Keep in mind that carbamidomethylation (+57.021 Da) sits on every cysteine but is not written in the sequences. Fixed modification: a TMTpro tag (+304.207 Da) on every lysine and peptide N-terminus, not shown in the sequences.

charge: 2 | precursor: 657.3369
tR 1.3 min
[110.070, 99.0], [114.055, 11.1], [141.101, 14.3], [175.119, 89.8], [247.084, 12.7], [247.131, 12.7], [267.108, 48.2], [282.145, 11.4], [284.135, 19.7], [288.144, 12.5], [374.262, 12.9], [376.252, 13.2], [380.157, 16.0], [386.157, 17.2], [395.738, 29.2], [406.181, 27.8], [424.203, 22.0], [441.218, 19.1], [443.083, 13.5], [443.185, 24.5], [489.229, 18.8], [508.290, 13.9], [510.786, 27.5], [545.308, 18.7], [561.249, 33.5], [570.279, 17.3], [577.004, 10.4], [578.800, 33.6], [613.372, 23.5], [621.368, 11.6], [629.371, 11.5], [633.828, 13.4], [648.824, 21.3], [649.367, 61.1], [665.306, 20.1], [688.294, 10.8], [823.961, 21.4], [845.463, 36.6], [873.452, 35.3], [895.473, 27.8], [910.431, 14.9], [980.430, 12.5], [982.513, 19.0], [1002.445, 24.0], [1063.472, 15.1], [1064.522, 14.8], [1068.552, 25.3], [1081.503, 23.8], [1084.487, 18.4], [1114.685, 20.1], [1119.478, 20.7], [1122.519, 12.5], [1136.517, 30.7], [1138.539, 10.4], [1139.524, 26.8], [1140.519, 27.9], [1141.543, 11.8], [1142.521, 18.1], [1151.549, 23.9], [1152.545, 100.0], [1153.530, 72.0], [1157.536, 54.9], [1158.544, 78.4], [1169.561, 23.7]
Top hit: no confident match
Observed mass: 1312.659 Da

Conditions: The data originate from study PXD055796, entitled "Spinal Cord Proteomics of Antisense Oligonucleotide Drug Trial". Sample from Homo sapiens. Experimental condition: run type: fraction series; material: spinal cord tissue; extract: high-pH reversed-phase peptide fraction; fraction: 56. Peptides were generated by digestion with trypsin. Run on Orbitrap Astral, fragmented with HCD.